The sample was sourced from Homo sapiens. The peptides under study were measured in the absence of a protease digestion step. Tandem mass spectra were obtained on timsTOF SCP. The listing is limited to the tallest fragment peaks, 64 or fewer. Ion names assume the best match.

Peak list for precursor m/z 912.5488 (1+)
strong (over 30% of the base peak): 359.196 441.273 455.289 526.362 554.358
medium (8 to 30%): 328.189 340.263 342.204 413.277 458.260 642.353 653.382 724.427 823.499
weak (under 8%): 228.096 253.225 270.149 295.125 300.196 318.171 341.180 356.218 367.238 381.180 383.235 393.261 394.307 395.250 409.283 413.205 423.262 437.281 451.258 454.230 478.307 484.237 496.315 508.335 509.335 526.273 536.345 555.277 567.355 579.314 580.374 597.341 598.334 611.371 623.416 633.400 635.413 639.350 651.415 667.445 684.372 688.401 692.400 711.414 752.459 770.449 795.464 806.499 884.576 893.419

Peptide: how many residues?
Peptide length = 9 residues.

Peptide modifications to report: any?
No, none to report.

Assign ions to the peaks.
y_4 = 359.20, b_4 = 455.29, int LLDV = 441.27, b_5 = 554.36, a_5 = 526.36, b_8 = 823.50, int LLD = 342.20, int LDV = 328.19, y_5 = 458.26, b_3 = 340.26, b_5-H2O = 536.35, b_4-H2O = 437.28, b_7 = 752.46, int PTA = 270.15, int DVPT = 413.21, y_6-H2O = 555.28, b_6-H2O = 633.40, y_4-H2O = 341.18, a_6 = 623.42, b_6 = 651.42

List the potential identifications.
1. LLLDVPTAA | 0.99

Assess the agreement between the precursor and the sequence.
+9.6 ppm, based on a calculated m/z of 912.5401.

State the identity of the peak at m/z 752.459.
That peak, m/z 752.459, is b_7: the first 7 residues (LLLDVPT), charge 1+.

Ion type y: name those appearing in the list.
y4 and y5.

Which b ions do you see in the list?
b3, b4, b5, b6, b7 and b8.